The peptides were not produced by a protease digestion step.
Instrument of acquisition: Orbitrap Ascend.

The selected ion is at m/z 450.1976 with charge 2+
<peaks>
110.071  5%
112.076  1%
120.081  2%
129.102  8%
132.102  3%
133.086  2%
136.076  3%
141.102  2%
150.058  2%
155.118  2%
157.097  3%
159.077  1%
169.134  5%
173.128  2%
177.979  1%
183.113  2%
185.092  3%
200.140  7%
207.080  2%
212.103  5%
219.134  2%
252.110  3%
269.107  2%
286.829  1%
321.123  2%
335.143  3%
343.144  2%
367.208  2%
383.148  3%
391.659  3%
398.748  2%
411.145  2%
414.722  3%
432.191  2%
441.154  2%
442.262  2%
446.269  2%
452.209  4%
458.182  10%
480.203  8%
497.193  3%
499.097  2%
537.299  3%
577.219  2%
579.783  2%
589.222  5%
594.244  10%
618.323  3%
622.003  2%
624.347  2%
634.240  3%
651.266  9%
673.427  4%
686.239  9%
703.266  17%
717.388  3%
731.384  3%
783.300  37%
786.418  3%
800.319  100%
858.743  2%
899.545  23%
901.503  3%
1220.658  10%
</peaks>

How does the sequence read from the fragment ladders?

Precursor: m/z 450.1976; charge: 2+; neutral mass: 898.381 Da.

We read the y series from the C-terminus, starting from water plus a proton (19.018):
y1 150.058: +131.040 = M
y2 207.080: +57.022 = G
y3 321.123: +114.043 = N
y4 458.182: +137.059 = H
y5 589.222: +131.040 = M
y6 703.266: +114.044 = N
y7 800.319: +97.053 = P
Delta (MH+ - last y): 99.07 = V

Result: VPNMHNGM, 898.379 Da (calculated).

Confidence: very strong
Fragment matches:
- imm(H), 110.071
- y1, 150.058
- a2, 169.134
- y2, 207.080
- internal-PN, 212.103
- internal-HN, 252.110
- internal-MH, 269.107
- y3, 321.123
- internal-PNM, 343.144
- internal-NMH, 383.148
- y4-17, 441.154
- y4, 458.182
- internal-PNMH, 480.203
- internal-NMHN, 497.193
- y5, 589.222
- internal-PNMHN, 594.244
- internal-PNMHNG, 651.266
- y6-17, 686.239
- y6, 703.266
- y7, 800.319